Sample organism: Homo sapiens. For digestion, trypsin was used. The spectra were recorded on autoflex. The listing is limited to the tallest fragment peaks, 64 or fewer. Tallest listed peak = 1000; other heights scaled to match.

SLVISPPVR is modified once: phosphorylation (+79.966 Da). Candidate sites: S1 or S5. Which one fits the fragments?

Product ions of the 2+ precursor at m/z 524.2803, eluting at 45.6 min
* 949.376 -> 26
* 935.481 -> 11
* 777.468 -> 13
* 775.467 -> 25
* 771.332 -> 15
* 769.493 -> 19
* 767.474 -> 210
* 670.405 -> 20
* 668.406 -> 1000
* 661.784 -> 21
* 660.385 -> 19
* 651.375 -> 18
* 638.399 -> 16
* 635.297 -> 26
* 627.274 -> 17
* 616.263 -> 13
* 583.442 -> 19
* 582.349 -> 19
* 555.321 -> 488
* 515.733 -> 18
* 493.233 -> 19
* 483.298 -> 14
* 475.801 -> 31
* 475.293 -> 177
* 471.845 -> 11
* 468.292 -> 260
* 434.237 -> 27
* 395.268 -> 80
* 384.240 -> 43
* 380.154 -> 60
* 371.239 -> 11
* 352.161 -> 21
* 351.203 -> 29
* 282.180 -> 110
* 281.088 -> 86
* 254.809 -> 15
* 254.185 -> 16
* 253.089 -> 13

It sits on S1: S[Phospho]LVISPPVR. Compatible with y5+ at 555.321, y6+ at 668.406 and y7+ at 767.474: S1. Not compatible: S5.

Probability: 99%
What each peak is:
b2+ 281.088
b3-H3PO4+ 282.180
a3+ 352.161
y3+ 371.239
b3+ 380.154
y7++ 384.240
b4-H3PO4+ 395.268
y4+ 468.292
p-H3PO4++ 475.293
y5+ 555.321
y6-NH3+ 651.375
y6+ 668.406
y7+ 767.474
b8-H3PO4+ 775.467